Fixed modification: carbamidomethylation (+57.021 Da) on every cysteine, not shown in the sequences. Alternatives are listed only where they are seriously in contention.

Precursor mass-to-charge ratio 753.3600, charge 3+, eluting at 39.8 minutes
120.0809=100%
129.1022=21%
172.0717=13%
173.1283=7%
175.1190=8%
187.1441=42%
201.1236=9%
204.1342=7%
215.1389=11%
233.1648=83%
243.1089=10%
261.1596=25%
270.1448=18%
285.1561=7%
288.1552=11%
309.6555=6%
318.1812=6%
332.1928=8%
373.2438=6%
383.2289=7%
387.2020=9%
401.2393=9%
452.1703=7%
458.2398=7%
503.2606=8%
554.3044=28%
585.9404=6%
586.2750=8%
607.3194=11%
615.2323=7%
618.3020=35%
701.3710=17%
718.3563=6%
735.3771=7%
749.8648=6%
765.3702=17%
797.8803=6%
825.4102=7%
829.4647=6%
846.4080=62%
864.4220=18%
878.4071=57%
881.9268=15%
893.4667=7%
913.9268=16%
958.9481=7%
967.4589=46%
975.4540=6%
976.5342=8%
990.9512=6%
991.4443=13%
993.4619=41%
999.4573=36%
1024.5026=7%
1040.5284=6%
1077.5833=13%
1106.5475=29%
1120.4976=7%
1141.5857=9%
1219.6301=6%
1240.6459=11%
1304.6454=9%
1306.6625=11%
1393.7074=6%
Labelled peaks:
120.0809,Imm-F
172.0717,internal GN
175.1190,y1
233.1648,a2
243.1089,internal GNA
261.1596,b2
285.1561,internal LGN
309.6555,y5²⁺
318.1812,b3
452.1703,internal PCGH
503.2606,b5
554.3044,y5-CH4SO
615.2323,internal PCGHY
618.3020,y5
701.3710,y6-CH4SO
749.8648,y12²⁺
765.3702,y6
829.4647,y7-CH4SO
846.4080,y14-CH4SO²⁺
878.4071,y14²⁺
881.9268,y15-CH4SO²⁺
893.4667,y7
913.9268,y15²⁺
967.4589,y17-CH4SO²⁺
976.5342,y8-CH4SO
990.9512,y17-NH3²⁺
991.4443,y17-NH3²⁺ M+1
999.4573,y17²⁺
1040.5284,y8
1077.5833,y9-CH4SO
1141.5857,y9
1240.6459,y10-CH4SO
1304.6454,y10
Proposed peptide: FLGNAPCGHYTFKFPQAM[Oxidation]R (prob. 99%)
Modifications: oxidation on M18
Theoretical neutral mass: 2257.0561 Da
Share of listed intensity explained: 66%
Bond coverage: 12 of 18
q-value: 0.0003
From protein: Large ribosomal subunit protein mL46 (MRPL46, Q9H2W6)
Protein positions: 204-222
Organism: Homo sapiens
Likely also present: ISSLLEEQFQQGK (2+), giving b2 201.1236, y2 204.1342, b3 288.1552, y3 332.1928, b4 401.2393, y5 607.3194, y6 735.3771, y7 864.4220, y8 993.4619, y9 1106.5475, y10 1219.6301, y11 1306.6625

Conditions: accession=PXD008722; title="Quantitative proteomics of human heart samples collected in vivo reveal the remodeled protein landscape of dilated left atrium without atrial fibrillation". Species: Homo sapiens. The sample: material: right atrium biopsy; clinical group: mitral valve regurgitation; fraction: 7. Protease used: trypsin. Acquisition: HCD on Q Exactive.